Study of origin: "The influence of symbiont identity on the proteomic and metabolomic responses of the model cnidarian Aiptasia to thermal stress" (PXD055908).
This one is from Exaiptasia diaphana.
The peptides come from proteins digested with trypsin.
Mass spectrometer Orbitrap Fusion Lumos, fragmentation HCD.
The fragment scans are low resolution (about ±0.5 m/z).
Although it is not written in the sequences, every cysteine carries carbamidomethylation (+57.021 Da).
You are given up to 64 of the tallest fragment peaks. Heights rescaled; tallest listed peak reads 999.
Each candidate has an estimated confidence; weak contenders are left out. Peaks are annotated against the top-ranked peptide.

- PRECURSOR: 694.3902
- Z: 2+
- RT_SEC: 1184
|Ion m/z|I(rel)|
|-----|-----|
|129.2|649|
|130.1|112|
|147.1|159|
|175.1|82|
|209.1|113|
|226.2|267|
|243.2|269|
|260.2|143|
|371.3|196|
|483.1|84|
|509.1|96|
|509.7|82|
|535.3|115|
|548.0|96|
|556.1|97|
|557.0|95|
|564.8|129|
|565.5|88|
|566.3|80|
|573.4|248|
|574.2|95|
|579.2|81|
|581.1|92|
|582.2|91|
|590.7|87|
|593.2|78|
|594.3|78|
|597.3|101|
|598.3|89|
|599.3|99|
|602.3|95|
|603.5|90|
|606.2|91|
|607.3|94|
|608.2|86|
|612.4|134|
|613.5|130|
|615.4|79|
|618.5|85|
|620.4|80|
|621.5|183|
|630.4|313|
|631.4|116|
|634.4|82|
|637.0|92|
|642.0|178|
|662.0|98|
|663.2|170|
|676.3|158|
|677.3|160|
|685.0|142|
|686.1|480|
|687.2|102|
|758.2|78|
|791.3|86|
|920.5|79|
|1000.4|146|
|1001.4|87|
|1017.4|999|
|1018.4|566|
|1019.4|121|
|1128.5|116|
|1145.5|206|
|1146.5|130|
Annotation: 129.2 y1-H2O+, 147.1 y1+, 226.2 b2-NH3+, 243.2 b2+, 260.2 y2+, 371.3 b3+, 535.3 y4+, 573.4 y9++, 579.2 b5-H2O+, 597.3 b5+, 630.4 y10++, 663.2 y5+, 791.3 y6+, 920.5 y7+, 1000.4 b8+, 1001.4 b8+ isotope, 1017.4 y8+, 1018.4 y8+ isotope, 1128.5 b9+, 1145.5 y9+, 1146.5 y9+ isotope
What it could be:
* KNKPEQQFQLK (prob. 99%)
Mods: none
Monoisotopic mass: 1386.7619 Da
Error: +2.8 ppm
Bond coverage: 10 of 10
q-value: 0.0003
Protein: ZP domain-containing protein (A0A913X4J0)
Residues: 238-248
Species: Exaiptasia diaphana
Order not fixed by the main ion series: none